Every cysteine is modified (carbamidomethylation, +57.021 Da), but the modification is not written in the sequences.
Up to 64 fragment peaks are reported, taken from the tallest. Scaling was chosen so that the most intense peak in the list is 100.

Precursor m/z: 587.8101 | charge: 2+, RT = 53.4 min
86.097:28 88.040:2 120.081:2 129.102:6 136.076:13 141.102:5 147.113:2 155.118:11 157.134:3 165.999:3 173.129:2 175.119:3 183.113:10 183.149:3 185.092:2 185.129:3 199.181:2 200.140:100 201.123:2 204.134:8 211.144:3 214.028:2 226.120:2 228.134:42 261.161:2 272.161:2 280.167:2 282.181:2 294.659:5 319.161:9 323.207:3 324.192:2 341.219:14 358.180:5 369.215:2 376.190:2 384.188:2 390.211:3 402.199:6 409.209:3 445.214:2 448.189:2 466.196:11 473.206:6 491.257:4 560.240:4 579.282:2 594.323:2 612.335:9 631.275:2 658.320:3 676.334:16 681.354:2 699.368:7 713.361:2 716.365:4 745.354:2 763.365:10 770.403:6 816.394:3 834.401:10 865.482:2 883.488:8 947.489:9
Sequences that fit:
1) NILASPIM[+15.9949]N[+0.9840]GK	0.99
Modified residues: oxidation on M8 and deamidation on N9
Elemental formula: C50H87N13O17S
Error: -0.6 ppm
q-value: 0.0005
Precursor neutral mass: 1173.606 Da
What each peak is:
86.097 28 imm L/I
88.040 2 ?
120.081 2 ?
129.102 6 y1-H2O+
136.076 13 ?
141.102 5 ?
147.113 2 y1+
155.118 11 ?
157.134 3 int. LA-CO
165.999 3 ?
173.129 2 ?
175.119 3 ?
183.113 10 ?
183.149 3 int. PI-CO
185.092 2 int. SP
185.129 3 int. LA
199.181 2 ?
200.140 100 a2+
201.123 2 ?
204.134 8 y2+
211.144 3 int. PI
214.028 2 ?
226.120 2 ?
228.134 42 b2+
261.161 2 ?
272.161 2 int. LAS
280.167 2 ?
282.181 2 ?
294.659 5 ?
319.161 9 y3+
323.207 3 b3-H2O+
324.192 2 b3-NH3+
341.219 14 b3+
358.180 5 int. PIM[+15.9949]
369.215 2 int. LASP
376.190 2 ?
384.188 2 ?
390.211 3 ?
402.199 6 y4-CH4SO+
409.209 3 ?
445.214 2 int. SPIM[+15.9949]
448.189 2 y4-H2O+
466.196 11 y4+
473.206 6 int. PIM[+15.9949]N[+0.9840]
491.257 4 ?
560.240 4 ?
579.282 2 y5+
594.323 2 ?
612.335 9 y6-CH4SO+
631.275 2 ?
658.320 3 ?
676.334 16 y6+
681.354 2 ?
699.368 7 y7-CH4SO+
713.361 2 ?
716.365 4 ?
745.354 2 y7-H2O+
763.365 10 y7+
770.403 6 y8-CH4SO+
816.394 3 y8-H2O+
834.401 10 y8+
865.482 2 ?
883.488 8 y9-CH4SO+
947.489 9 y9+

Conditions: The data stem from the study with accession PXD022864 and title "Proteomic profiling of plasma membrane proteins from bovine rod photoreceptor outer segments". Species in the dataset: Bos taurus and Mus musculus. Experimental condition: material: retina serial section; section number: 1. Protease: trypsin. Fragmentation: HCD; instrument: Q Exactive HF.